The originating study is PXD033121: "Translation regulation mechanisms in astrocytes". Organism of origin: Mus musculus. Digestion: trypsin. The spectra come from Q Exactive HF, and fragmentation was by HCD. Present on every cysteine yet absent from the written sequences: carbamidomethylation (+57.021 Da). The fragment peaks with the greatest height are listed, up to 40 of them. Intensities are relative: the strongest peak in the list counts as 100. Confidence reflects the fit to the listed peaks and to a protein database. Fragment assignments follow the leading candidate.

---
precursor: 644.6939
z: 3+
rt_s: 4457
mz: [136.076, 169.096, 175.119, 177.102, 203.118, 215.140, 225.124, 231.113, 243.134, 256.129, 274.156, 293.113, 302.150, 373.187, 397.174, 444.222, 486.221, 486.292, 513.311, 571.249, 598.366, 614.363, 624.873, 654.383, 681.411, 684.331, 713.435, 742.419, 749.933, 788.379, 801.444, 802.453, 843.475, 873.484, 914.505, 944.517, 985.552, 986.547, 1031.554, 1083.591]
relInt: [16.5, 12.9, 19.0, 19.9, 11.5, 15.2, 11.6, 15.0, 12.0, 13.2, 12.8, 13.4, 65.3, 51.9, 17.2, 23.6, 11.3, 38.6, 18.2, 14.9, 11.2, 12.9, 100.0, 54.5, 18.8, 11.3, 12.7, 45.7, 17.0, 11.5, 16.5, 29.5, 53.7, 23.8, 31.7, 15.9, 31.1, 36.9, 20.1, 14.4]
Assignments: -
Ranking: no reliable match
Measured neutral mass: 1931.060 Da